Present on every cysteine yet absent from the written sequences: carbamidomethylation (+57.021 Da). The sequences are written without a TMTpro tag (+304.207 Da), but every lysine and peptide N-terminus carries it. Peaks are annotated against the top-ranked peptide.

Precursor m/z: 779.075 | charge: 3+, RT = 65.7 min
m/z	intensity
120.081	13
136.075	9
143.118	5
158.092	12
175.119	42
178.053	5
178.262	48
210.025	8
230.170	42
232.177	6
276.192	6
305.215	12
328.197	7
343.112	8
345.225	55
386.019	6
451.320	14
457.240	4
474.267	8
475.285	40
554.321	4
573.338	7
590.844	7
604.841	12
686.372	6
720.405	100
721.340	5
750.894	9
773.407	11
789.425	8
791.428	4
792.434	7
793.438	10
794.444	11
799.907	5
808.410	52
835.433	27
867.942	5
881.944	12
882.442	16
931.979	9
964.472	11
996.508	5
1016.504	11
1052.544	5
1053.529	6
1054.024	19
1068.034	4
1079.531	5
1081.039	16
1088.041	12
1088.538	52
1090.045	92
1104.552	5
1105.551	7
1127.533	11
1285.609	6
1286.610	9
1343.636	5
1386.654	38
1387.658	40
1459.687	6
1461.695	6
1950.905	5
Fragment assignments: [(720.41, "y6"), (345.23, "y3"), (808.41, "b9 2+"), (175.12, "y1"), (1387.66, "y12 M+1"), (475.29, "b3 2+"), (1386.65, "y12"), (835.43, "y7"), (882.44, "b10 2+ M+1"), (1081.04, "b14 2+"), (120.08, "immonium F"), (305.22, "cleaved tag"), (881.94, "b10 2+"), (604.84, "b6 2+"), (158.09, "y1-NH3"), (1127.53, "y9"), (773.41, "parent-NH3 3+"), (964.47, "y8"), (1286.61, "y11 M+1"), (136.08, "immonium Y"), (750.89, "b8 2+"), (474.27, "y4"), (328.20, "y3-NH3"), (573.34, "y5"), (686.37, "b7 2+"), (1285.61, "y11"), (554.32, "b5 2+"), (457.24, "y4-NH3")]
Candidate: N[Ammonia-loss]KDTGTYEDFVEGLR, 0.75 or something unlisted, 0.25

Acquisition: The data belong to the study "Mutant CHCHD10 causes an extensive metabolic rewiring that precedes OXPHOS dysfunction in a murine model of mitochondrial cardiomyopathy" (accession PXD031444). The biological source of the sample is Mus musculus. Sample details: material: heart. Proteolytic enzyme: trypsin. Acquired on Orbitrap Fusion Lumos with HCD.